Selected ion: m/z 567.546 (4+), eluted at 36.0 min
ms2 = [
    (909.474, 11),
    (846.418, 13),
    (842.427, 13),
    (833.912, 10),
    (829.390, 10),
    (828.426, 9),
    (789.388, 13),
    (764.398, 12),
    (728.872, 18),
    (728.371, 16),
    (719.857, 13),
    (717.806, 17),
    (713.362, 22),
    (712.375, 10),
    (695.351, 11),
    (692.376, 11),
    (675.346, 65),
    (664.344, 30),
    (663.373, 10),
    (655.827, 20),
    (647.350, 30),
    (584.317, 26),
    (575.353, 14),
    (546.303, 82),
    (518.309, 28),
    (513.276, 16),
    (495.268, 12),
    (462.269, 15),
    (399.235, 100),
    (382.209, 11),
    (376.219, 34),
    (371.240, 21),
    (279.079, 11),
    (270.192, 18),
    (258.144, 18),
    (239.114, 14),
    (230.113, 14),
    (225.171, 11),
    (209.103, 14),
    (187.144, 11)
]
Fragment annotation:
ion	m/z
y3 +TQK	376.219
y4 +H	513.276
y5 +A	584.317
y6 +E	713.362
b2 +RL	270.192
b3 +E	399.235
b4 +F	546.303
b5 +E	675.346
b6 +N	789.388
b7 +G	846.418
b11²⁺	664.344
b12²⁺ +Q	728.371
b14²⁺ +VE	842.427
y2-NH3	258.144
y4-H2O	495.268
y6-H2O	695.351
b3-NH3	382.209
b7-NH3	829.390
b11-NH3²⁺	655.827
b12-NH3²⁺	719.857
b14-NH3²⁺	833.912
a3	371.240
a4	518.309
a5	647.350
int. AH	209.103
int. TQ	230.113
int. HT	239.114
b12²⁺ isotope	728.872
What it could be:
#1 RLEFENGPLRDQVEAHTQK | 99%
PTMs: none
Chemical formula: C97H155N31O32
Monoisotopic mass: 2266.1454 Da
Explained intensity: 83%
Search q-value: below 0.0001
Neutral mass: 2266.155 Da
Order taken from the database: R1-L2, P8-D11, T17-K19

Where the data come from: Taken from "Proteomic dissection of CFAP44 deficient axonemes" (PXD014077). The origin of the sample is Leishmania mexicana MHOM/GT/2001/U1103. Sample conditions: strain: MHOM/GT/2001/U1103 Cas9 T7; material: flagellar skeletons (axonemes) of promastigotes; genotype: parental (Cas9 T7); extract: detergent- and salt-insoluble flagellar skeleton fraction. The digestion used trypsin. Setup: Q Exactive, HCD.